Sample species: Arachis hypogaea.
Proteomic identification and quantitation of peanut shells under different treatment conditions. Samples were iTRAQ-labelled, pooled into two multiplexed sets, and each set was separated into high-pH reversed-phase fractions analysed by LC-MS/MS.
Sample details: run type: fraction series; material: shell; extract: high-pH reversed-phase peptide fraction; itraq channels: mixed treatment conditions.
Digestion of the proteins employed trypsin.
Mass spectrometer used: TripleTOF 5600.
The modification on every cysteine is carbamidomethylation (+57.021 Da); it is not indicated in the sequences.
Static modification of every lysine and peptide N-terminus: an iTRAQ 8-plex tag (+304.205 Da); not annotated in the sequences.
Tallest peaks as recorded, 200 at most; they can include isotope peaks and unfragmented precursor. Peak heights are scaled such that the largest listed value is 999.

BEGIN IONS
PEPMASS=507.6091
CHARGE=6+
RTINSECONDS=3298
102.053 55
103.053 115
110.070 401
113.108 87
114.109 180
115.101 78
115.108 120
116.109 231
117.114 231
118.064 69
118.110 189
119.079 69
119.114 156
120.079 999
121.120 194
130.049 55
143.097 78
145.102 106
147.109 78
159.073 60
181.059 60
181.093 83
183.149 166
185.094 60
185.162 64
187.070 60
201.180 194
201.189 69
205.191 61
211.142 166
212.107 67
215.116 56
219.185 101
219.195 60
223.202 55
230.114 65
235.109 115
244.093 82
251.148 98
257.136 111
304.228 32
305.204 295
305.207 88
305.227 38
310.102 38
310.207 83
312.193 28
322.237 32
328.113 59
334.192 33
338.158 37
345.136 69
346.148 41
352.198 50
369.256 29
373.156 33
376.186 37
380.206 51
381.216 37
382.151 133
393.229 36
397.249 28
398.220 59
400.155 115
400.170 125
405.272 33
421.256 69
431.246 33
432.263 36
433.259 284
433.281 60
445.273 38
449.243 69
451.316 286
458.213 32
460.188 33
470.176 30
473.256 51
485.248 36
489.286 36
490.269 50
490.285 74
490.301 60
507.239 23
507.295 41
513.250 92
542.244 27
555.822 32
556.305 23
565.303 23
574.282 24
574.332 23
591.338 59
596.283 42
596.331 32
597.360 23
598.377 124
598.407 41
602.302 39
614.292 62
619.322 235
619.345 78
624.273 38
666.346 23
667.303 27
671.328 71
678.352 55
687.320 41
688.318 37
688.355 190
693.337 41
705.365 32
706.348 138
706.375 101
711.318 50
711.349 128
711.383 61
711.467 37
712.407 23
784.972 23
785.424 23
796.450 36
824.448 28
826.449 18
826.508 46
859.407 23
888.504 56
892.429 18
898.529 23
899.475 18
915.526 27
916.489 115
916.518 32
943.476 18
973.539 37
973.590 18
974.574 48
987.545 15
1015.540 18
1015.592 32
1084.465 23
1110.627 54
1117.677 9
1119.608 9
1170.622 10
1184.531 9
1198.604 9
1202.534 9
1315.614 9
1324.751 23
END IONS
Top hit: QGESPLVLTQDFPTLHFDIFK (confidence 0.99)
Mods: only the fixed ones; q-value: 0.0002; Protein: Uncharacterized protein (Ahy_A05g023777, A0A445D4P0); Location: 184-204; Neutral mass: 3039.611 Da; Order taken from the database: L8-D11, T14-L15
Assigned peaks: 451.316 y1, 598.377 y2, 711.467 y3, 826.508 y4, 973.539 y5, 1110.627 y6, 555.822 y6^2+, 1324.751 y8, 711.383 y9^2+, 784.972 y10^2+, 1119.608 y16^2+, 433.281 b1, 490.285 b2, 619.345 b3, 706.375 b4, 916.518 b6, 1015.592 b7, 473.256 b2-NH3, 602.302 b3-NH3, 688.355 b4-H2O, 785.424 b5-H2O, 898.529 b6-H2O, 899.475 b6-NH3, 405.272 a1, 591.338 a3, 888.504 a6, 312.193 internal-PTL, 334.192 internal-TLH-H2O, 352.198 internal-TLH, 376.186 internal-FDI, 397.249 internal-SPLV, 398.220 internal-LHF, 400.170 internal-HFD, 513.250 internal-LHFD, 596.331 internal-PTLHF, 711.349 internal-PTLHFD, 102.053 Imm-E, 110.070 Imm-H, 113.108 reporter ion, 114.109 reporter ion, 115.101 reporter ion, 115.108 reporter ion, 116.109 reporter ion, 117.114 reporter ion, 118.110 reporter ion, 119.114 reporter ion, 121.120 reporter ion